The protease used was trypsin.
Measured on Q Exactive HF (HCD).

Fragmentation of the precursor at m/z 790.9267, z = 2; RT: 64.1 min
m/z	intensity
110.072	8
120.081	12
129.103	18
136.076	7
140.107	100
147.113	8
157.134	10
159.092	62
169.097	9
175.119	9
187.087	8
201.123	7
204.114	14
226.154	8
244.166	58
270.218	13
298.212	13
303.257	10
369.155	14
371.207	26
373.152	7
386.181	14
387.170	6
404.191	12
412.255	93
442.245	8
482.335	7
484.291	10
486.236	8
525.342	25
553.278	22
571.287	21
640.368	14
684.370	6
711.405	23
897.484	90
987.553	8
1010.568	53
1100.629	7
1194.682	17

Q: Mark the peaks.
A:
mz,ion
129.103,y1-H2O
147.113,y1
159.092,imm W
169.097,internal PA
226.154,y2-H2O
244.166,y2
270.218,internal K(+56.03)I-CO
298.212,internal K(+56.03)I
369.155,b3-H2O
371.207,internal WK(+56.03)
373.152,internal WAD
387.170,b3
412.255,y4
442.245,internal AWK(+56.03)
484.291,internal WK(+56.03)I
486.236,internal IWAD
525.342,y5
553.278,b4-H2O
571.287,b4
640.368,y6
684.370,b5
711.405,y7
897.484,y8
1010.568,y9
1194.682,y10

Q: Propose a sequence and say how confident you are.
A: EAWK(+56.03)IWADIPAPK
Chance of being right: 0.90

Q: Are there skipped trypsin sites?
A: The peptide contains none.

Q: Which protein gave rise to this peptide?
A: Alpha-aminoadipic semialdehyde dehydrogenase (ALDH7A1, P49419), residues 97 to 109.